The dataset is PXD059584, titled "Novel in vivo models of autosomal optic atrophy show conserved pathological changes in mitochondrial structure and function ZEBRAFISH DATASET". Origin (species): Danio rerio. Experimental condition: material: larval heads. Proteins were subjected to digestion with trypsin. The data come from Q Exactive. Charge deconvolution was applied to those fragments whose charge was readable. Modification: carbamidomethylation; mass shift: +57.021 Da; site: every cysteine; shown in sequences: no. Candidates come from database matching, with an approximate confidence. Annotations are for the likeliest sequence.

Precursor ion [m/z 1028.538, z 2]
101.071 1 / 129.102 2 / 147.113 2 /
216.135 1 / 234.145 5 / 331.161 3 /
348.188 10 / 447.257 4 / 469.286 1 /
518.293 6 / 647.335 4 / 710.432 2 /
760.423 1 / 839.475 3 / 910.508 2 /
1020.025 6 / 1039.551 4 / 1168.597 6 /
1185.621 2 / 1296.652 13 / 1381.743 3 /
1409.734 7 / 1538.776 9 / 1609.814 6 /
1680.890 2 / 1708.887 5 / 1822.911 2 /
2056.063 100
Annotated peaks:
* 147.113 = y1 +K
* 234.145 = y2 +S
* 348.188 = y3 +N
* 447.257 = y4 +V
* 518.293 = y5 +A
* 647.335 = y6 +E
* 760.423 = y7 +I
* 469.286 = b4
* 710.432 = b6 +LQ
* 839.475 = b7 +E
* 910.508 = b8 +A
* 1039.551 = b9 +E
* 1168.597 = b10 +E
* 1296.652 = b11 +Q
* 1409.734 = b12 +I
* 1538.776 = b13 +E
* 1609.814 = b14 +A
* 1708.887 = b15 +V
* 1822.911 = b16 +N
* 129.102 = y1-H2O
* 216.135 = y2-H2O
* 331.161 = y3-NH3
* 1381.743 = a12
* 1680.890 = a15
* 1020.025 = parent-NH3(2+)
* 2056.063 = parent
* 101.071 = imm(Q)
Suggested sequence: LAQRLQEAEEQIEAVNSK [99%]
Monoisotopic mass: 2055.0596 Da | Explained intensity: 99% | Backbone bonds with an ion: 13 of 17 | Order taken from the database: L1-R4, L5-Q6